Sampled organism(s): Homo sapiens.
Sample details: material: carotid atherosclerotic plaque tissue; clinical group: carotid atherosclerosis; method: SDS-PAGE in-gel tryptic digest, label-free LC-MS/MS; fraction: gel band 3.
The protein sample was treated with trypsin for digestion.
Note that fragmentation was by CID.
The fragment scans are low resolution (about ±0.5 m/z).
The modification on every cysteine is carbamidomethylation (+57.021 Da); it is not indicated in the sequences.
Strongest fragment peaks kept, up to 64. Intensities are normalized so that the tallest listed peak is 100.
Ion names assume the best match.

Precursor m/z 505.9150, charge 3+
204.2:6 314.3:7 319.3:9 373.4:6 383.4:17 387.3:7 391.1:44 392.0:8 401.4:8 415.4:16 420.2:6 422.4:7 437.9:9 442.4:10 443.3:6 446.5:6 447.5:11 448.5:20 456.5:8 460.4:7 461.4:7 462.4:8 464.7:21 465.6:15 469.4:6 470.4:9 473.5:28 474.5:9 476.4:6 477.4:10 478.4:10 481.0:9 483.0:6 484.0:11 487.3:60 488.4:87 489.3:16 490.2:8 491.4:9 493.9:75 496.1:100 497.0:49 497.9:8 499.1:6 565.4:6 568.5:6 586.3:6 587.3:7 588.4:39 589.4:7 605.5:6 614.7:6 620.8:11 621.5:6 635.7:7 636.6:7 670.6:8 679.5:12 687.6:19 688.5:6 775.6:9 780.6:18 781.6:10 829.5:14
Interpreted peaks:
ion	m/z
y(4)	487.3
y(5)	588.4
y(6)	687.6
y(10)(2+)	565.4
y(12)(2+)	679.5
b(4)	387.3
b(6)	586.3
b(8)	829.5
b(8)(2+)	415.4
b(9)(2+)	464.7
y(4)-NH3	470.4
b(6)-H2O	568.5
y(5)+i	589.4
y(6)+i	688.5
Ranked matches:
1) SAVEAQNEVTENPK - 90%
PTMs: none; Elemental formula: C62H102N18O26; Precursor error: +1.3 ppm; Bonds covered: 6 of 13; Source protein: Leucine-rich repeat flightless-interacting protein 1 (LRRFIP1, Q32MZ4); Residues: 618-631; Species: Homo sapiens; Measured neutral mass: 1514.723 Da